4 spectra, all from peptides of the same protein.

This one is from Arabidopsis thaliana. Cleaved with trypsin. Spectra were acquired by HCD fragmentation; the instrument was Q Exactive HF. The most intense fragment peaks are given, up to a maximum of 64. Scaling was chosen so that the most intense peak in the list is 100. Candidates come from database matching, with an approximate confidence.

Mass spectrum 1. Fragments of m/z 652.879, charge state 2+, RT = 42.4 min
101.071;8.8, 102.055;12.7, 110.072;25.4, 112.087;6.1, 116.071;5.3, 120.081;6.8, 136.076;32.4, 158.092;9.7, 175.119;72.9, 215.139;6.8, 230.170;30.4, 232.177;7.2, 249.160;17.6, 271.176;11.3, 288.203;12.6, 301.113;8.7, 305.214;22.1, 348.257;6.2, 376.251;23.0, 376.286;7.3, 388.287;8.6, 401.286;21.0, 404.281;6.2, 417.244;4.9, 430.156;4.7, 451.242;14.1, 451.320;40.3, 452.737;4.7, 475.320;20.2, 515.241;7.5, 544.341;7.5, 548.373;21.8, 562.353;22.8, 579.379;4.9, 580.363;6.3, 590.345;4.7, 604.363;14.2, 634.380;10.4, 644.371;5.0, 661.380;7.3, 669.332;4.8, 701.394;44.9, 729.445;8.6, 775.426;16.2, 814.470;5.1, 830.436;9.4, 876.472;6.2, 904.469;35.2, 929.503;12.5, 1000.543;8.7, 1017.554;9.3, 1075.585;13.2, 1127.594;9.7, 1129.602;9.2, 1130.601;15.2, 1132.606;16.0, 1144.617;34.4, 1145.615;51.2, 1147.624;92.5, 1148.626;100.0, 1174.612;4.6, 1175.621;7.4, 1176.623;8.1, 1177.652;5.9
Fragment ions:
m/z 102.055: immonium E
m/z 112.087: immonium R-17
m/z 158.092: y1-17
m/z 175.119: y1
m/z 271.176: y2-17
m/z 288.203: y2
m/z 301.113: int EGN
m/z 305.214: intact tag
m/z 348.257: a1
m/z 376.251: b1
m/z 401.286: y3
m/z 430.156: int EGNE
m/z 475.320: b2
m/z 604.363: b3
m/z 644.371: y5
m/z 661.380: b4
m/z 701.394: y6
m/z 775.426: b5
m/z 830.436: y7
m/z 876.472: a6
m/z 904.469: b6
m/z 929.503: y8
m/z 1017.554: b7
Matches:
1. [TMTpro]-AVEGNEIIR (99%)

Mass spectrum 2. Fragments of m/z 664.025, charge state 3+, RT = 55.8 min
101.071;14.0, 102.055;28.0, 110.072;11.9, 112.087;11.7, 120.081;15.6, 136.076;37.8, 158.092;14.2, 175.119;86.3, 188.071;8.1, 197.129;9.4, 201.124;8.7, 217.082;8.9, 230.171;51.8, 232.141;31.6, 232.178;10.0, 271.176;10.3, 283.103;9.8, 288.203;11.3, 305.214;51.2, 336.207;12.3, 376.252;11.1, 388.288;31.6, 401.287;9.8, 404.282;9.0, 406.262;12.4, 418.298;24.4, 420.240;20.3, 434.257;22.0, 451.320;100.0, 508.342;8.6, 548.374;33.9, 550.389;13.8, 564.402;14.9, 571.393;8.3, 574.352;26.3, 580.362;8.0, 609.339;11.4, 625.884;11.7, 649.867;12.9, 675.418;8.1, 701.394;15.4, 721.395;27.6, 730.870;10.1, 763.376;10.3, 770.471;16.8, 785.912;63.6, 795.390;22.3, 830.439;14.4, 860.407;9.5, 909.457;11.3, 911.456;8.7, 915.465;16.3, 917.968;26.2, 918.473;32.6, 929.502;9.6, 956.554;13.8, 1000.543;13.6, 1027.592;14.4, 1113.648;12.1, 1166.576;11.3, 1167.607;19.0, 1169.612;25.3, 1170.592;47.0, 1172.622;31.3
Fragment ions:
m/z 102.055: immonium E
m/z 112.087: immonium R-17
m/z 158.092: y1-17
m/z 175.119: y1
m/z 271.176: y2-17
m/z 288.203: y2
m/z 305.214: intact tag
m/z 401.287: y3
m/z 420.240: b1
m/z 701.394: y6
m/z 721.395: y13^2+
m/z 730.870: b11^2+
m/z 785.912: y14^2+
m/z 795.390: b12^2+
m/z 830.439: y7
m/z 860.407: b5-17
m/z 929.502: y8
m/z 1000.543: y9
Matches:
1. [TMTpro]-N[Deamidated]EGRDLAVEGNEIIR (99%)

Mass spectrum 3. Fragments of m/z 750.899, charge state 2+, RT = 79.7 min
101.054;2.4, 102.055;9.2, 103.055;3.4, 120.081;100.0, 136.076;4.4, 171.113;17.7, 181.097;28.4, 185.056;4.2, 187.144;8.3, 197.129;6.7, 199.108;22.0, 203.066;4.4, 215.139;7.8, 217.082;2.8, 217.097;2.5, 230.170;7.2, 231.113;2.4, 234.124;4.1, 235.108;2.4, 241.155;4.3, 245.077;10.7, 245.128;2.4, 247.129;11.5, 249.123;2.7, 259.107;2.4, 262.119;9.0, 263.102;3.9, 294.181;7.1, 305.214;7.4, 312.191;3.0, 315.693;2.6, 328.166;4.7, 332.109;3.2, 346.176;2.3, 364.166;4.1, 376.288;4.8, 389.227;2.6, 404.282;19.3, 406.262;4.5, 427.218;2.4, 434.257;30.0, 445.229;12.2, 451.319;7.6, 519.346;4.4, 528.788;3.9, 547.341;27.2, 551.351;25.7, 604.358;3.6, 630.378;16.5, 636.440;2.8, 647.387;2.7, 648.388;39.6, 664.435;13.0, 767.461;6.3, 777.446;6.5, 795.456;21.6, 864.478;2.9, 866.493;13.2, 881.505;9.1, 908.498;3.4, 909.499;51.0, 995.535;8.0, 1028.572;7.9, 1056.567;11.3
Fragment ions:
m/z 102.055: immonium E
m/z 120.081: immonium F
m/z 171.113: int PT-28
m/z 181.097: int PT-18
m/z 187.144: int IT-28
m/z 197.129: int IT-18
m/z 199.108: int PT
m/z 215.139: int IT
m/z 231.113: int TF-18
m/z 234.124: int FN-28
m/z 245.128: int FP
m/z 247.129: y2
m/z 249.123: int TF
m/z 262.119: int FN
m/z 294.181: int PTI-18
m/z 305.214: intact tag
m/z 312.191: int PTI
m/z 328.166: int FPT-18
m/z 346.176: int FPT
m/z 406.262: a1
m/z 427.218: y4-18
m/z 434.257: b1
m/z 445.229: y4
m/z 519.346: a2
m/z 547.341: b2
m/z 630.378: b3-18
m/z 648.388: b3
m/z 767.461: a4
m/z 777.446: b4-18
m/z 795.456: b4
m/z 881.505: a5
m/z 909.499: b5
m/z 1028.572: a6
m/z 1056.567: b6
Matches:
1. [TMTpro]-EITFNFPTID (99%)

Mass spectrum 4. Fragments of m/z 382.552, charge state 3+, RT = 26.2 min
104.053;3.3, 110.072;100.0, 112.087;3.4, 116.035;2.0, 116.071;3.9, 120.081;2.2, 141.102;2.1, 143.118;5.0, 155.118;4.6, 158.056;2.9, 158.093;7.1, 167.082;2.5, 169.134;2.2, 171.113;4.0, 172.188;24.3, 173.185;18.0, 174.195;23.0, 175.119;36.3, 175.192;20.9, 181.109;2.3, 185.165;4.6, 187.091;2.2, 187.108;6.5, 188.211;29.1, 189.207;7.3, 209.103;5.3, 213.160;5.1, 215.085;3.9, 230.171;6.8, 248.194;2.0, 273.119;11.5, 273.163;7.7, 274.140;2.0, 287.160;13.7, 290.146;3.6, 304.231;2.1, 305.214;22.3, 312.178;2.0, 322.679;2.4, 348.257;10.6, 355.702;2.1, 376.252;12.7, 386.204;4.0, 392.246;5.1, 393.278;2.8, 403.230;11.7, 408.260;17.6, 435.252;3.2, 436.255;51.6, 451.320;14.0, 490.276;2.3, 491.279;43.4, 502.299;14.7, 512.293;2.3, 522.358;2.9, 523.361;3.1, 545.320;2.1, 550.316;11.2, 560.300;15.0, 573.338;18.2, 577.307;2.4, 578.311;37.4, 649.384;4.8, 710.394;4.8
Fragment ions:
m/z 104.053: immonium M
m/z 110.072: immonium H
m/z 112.087: immonium R-17
m/z 143.118: int AV-28
m/z 158.093: y1-17
m/z 171.113: int AV
m/z 175.119: y1
m/z 181.109: int HA-28
m/z 185.165: int VI-28
m/z 209.103: int HA
m/z 213.160: int VI
m/z 273.119: y2-17
m/z 287.160: b2^2+
m/z 290.146: y2
m/z 305.214: intact tag
m/z 322.679: b3^2+
m/z 355.702: y6^2+
m/z 386.204: y3-17
m/z 403.230: y3
m/z 408.260: a1
m/z 436.255: b1
m/z 502.299: y4
m/z 545.320: a2
m/z 573.338: y5
m/z 710.394: y6
Matches:
1. [TMTpro]-MHAVIDR (99%)

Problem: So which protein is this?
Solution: Ribulose bisphosphate carboxylase large chain (rbcL, O03042).

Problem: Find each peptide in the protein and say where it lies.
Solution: MHAVIDR (297-303), NEGRDLAVEGNEIIR (432-446), AVEGNEIIR (438-446), EITFNFPTID (464-473).

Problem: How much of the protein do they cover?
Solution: The peptides include 32 of the 479 residues of the protein (7%).